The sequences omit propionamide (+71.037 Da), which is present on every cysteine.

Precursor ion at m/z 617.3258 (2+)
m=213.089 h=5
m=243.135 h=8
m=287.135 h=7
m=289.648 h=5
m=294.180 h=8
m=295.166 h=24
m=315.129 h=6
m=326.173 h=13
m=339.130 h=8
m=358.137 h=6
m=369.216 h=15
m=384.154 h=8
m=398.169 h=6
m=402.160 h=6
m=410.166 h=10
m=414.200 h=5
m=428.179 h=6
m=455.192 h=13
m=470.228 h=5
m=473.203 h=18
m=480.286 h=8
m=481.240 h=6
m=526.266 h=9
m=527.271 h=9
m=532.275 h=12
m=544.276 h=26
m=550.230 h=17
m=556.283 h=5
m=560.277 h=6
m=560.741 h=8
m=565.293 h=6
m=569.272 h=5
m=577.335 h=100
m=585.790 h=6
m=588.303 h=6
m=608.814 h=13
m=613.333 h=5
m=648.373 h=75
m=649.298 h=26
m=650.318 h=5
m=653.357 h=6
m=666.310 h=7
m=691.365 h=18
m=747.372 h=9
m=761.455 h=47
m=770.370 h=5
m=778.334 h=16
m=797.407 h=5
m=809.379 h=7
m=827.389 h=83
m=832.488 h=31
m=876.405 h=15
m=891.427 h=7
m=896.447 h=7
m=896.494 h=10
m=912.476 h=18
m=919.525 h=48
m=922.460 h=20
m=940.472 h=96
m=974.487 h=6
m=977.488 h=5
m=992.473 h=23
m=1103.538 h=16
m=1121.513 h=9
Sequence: AGGESALAPSVFK
Certainty: confident, 99%
Calculated mass: 1232.6401 Da; Intensity explained: 51%; Bond coverage: 7 of 12; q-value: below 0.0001; Protein match: Microtubule-associated protein 2 (MAP2, P11137); Protein's organism: Homo sapiens; Observed mass: 1232.637 Da
Annotated peaks: a4+ at 287.135 | y2+ at 294.180 | b4+ at 315.129 | internal-LAPS at 369.216 | b5-H2O+ at 384.154 | b5+ at 402.160 | b6-H2O+ at 455.192 | b6+ at 473.203 | y4+ at 480.286 | y5+ at 577.335 | prec-NH3++ at 608.814 | y6+ at 648.373 | y7+ at 761.455 | y8+ at 832.488 | a11+ at 912.476 | y9+ at 919.525 | b11-H2O+ at 922.460 | b11+ at 940.472

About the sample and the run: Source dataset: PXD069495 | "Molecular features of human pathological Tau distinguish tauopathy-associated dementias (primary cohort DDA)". The sample material stems from Homo sapiens. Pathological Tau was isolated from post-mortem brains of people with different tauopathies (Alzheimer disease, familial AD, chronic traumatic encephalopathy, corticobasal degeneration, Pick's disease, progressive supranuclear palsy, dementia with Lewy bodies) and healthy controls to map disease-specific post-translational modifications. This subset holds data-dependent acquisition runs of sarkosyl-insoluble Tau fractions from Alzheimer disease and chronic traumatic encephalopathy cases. Recorded for this sample: material: cerebral cortex; clinical group: chronic traumatic encephalopathy; extract: sarkosyl-insoluble fraction. Digestion of the proteins employed trypsin. Run on timsTOF Pro.